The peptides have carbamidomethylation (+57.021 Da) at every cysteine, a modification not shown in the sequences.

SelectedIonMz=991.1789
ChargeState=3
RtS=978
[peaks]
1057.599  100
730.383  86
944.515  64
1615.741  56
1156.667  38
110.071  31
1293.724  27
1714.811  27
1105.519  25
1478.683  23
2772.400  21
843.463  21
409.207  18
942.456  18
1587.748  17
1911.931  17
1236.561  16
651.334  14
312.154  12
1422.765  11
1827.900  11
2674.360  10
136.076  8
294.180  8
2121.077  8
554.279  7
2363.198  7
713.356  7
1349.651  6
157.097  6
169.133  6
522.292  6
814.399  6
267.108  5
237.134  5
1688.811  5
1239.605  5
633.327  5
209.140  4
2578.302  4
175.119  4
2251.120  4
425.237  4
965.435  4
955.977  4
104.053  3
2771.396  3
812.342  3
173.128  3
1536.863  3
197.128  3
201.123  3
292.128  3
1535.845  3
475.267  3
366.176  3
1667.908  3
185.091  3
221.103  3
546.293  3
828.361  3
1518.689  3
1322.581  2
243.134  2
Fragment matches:
104.053 immonium M
110.071 immonium H
136.076 immonium Y
157.097 internal SP-CO
169.133 internal PV-CO
173.128 a2
175.119 y1
185.091 internal SP
197.128 internal PV
201.123 b2
209.140 internal HV-CO
237.134 internal HV
243.134 internal LE
267.108 internal EH
292.128 internal YQ
294.180 internal PPV
312.154 internal PVD
366.176 internal EHV
409.207 internal PPVD
425.237 internal PVDL
522.292 internal PPVDL
546.293 y5
554.279 internal PVDLE
633.327 y6
651.334 internal PPVDLE
713.356 y7-NH3
730.383 y7
843.463 y8
944.515 y9
1057.599 y10
1156.667 y11
1293.724 y12
1422.765 y13
1535.845 y14
2121.077 y18
2363.198 y20
2674.360 y23
2771.396 y24
Ranked matches:
- ISPPVDLEYQYMLEHVITLPSAAQTR 99%
Precursor error: -0.4 ppm
Intensity explained: 66%
Bond coverage: 15 of 25
Order taken from the database: I1-S2, P4-D6, L7-E8, Y9-M12, A22-T25

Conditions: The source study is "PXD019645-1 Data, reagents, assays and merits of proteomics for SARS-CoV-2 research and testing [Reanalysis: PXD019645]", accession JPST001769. Digested with trypsin. MS used: Orbitrap Fusion Lumos.